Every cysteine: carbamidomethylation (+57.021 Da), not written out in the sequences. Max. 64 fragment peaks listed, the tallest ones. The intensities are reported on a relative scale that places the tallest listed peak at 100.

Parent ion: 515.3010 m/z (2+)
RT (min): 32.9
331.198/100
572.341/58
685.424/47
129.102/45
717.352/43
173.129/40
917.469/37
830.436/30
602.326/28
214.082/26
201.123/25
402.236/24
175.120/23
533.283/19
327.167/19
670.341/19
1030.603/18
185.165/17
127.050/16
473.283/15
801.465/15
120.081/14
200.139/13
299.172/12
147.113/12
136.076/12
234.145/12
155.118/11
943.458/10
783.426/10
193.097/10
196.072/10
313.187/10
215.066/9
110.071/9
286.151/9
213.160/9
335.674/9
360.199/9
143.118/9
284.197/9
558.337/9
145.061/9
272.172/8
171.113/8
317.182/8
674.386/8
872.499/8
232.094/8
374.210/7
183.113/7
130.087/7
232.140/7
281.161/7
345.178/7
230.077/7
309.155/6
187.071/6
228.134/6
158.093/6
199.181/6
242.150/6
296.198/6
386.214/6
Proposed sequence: GSSILGLAPSK - secure
Mods: none; Error: +0.8 ppm; Bond coverage: 8 of 10; Precursor neutral mass: 1028.587 Da
Annotated peaks: y3 = 331.20, y6 = 572.34, y7 = 685.42, y1-H2O = 129.10, b3-H2O = 214.08, y4 = 402.24, b4-H2O = 327.17, b2-H2O = 127.05, y1 = 147.11, y2 = 234.15, y3-H2O = 313.19, internal-ILG = 284.20, b2 = 145.06, a4 = 317.18, b3 = 232.09, y1-NH3 = 130.09, b4 = 345.18, internal-GLA = 242.15

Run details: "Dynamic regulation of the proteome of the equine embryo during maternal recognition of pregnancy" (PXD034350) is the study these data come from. The sample was prepared from Equus caballus. Sample conditions: material: embryo (conceptus). The proteins had been digested by trypsin. Recorded with HCD fragmentation (instrument: Q Exactive HF).